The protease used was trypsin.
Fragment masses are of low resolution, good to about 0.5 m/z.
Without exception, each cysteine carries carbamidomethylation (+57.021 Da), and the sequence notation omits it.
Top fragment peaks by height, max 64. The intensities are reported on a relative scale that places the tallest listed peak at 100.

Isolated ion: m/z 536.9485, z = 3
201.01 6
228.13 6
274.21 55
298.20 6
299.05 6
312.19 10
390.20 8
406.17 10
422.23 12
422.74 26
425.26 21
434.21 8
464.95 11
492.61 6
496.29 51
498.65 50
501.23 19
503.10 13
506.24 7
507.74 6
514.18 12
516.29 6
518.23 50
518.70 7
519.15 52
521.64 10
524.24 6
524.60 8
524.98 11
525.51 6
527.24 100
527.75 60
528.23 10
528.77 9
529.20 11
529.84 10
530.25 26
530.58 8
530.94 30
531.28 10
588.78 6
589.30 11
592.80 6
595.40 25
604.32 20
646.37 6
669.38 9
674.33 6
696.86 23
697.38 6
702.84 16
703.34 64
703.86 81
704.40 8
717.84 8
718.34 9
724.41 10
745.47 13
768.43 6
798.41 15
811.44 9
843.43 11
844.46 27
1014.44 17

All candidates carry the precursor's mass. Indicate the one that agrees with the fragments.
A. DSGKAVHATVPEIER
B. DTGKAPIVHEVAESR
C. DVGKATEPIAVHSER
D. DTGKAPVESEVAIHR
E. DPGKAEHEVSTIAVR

Chosen: D (DTGKAPVESEVAIHR). Matched b and y fragment ions: 5 for A, 6 for B, 9 for C, 17 for D and 6 for E.

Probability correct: 0.99
Assignments: 312.19 y2, 425.26 y3, 496.29 y4, 595.40 y5, 298.20 y5++, 724.41 y6, 811.44 y7, 406.17 y7++, 604.32 y11++, 696.86 y13++, 464.95 y13+++, 274.21 b3, 669.38 b7, 798.41 b8, 1014.44 b10, 507.74 b10++, 592.80 b12++, 718.34 b14++, 434.21 b9-H2O++, 498.65 y14+++ or b10-H2O++, 530.94 parent-H2O+++